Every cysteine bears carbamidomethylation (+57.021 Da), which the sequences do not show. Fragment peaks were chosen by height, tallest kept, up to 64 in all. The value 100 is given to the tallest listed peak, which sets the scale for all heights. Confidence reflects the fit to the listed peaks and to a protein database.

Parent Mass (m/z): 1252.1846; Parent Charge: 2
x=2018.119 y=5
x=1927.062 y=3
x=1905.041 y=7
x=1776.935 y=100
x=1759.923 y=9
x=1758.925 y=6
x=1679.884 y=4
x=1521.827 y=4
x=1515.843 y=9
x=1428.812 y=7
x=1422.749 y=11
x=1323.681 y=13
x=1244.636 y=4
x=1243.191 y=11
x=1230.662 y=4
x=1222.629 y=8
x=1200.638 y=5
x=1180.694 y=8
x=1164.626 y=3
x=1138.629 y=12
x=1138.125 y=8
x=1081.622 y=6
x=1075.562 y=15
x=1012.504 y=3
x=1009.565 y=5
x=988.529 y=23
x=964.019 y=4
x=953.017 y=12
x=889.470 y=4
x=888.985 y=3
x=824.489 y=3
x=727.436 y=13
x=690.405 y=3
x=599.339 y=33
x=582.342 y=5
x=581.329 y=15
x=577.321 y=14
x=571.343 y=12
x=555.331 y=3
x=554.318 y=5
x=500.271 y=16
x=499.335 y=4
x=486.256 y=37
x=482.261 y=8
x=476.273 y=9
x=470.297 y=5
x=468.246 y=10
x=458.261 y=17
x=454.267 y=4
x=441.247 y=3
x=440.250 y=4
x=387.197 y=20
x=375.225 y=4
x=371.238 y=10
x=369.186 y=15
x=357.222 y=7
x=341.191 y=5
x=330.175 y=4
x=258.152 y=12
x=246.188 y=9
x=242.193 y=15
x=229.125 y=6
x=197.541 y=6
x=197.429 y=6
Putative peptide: VETGVLKPGTVVTFSPSNITTEVK
Assignment confidence: 0.99
Formula: C112H187N27O37 | Share of listed intensity explained: 71% | Measured neutral mass: 2502.355 Da | Order taken from the database: V1-E2, T3-V5, G9-T10, P16-N18, E22-K24
Fragment assignments:
375.23  y3+
476.27  y4+
577.32  y5+
690.41  y6+
988.53  y9+
1075.56  y10+
1222.63  y11+
1323.68  y12+
1422.75  y13+
1521.83  y14+
1679.88  y16+
1776.94  y17+
888.99  y17++
1905.04  y18+
953.02  y18++
2018.12  y19+
1009.57  y19++
1138.13  y22++
486.26  b5+
599.34  b6+
727.44  b7+
824.49  b8+
1081.62  b11+
1180.69  b12+
1428.81  b14+
1515.84  b15+
1927.06  b19+
458.26  y4-H2O+
1758.93  y17-H2O+
1759.92  y17-NH3+
468.25  b5-H2O+
581.33  b6-H2O+
582.34  b12-NH3++
571.34  a6+
1243.19  p-H2O++
454.27  internal-PGTVV
1138.63  y22++ 13C

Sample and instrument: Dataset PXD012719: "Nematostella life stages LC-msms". The sample material stems from Nematostella vectensis. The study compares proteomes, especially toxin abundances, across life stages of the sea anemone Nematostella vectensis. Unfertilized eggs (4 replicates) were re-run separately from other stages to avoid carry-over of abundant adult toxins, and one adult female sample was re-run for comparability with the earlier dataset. The proteins had been digested by trypsin. Precursors were fragmented using HCD; instrument: Q Exactive.